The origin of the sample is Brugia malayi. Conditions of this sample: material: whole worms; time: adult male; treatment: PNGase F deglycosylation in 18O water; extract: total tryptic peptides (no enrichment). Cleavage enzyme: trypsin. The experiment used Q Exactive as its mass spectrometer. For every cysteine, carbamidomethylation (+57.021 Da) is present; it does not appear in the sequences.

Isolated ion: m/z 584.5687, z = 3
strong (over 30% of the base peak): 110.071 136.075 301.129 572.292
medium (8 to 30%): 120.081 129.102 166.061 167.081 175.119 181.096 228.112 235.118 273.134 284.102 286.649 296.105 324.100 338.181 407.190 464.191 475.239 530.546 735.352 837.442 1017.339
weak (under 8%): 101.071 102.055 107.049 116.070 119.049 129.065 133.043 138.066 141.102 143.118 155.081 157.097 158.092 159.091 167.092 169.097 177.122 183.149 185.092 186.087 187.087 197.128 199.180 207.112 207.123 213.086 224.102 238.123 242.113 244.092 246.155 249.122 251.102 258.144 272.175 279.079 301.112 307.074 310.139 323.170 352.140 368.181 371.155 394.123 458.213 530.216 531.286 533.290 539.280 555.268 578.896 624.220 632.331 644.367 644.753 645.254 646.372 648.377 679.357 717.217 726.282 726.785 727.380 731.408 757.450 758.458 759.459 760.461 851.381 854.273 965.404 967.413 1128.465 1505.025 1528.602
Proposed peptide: YHYCYDDYPHYR
ID confidence: 0.99
Mods: only the fixed ones; Molecular formula: C81H98N20O23S; Theoretical neutral mass: 1750.6834 Da; Intensity explained: 57%; Bond coverage: 10 of 11; Protein match: Bm9618 (Bm9618, A0A0H5S5G3); Protein's organism: Brugia malayi
Fragment assignments: 136.075 is imm. Y, 110.071 is imm. H, 301.129 is b2+, 572.292 is y4+, 175.119 is y1+, 273.134 is a2+, 286.649 is y4++, 235.118 is PH internal, 475.239 is y3+, 338.181 is y2+, 464.191 is b3+, 1017.339 is b7+, 296.105 is YC-CO internal, 735.352 is y5+, 324.100 is YC internal, 726.785 is y10++ M+1, 726.282 is y10++, 458.213 is y3-NH3+, 1128.465 is y8+, 368.181 is y5++, 238.123 is y3++, 965.404 is y7+, 207.123 is PH-CO internal, 645.254 is y9++ M+1, 624.220 is b4+, 578.896 is p-NH3+++, 158.092 is y1-NH3+, 530.216 is y11+++, 133.043 is imm. C(cam), 394.123 is YDD internal, 644.753 is y9++, 555.268 is y4-NH3+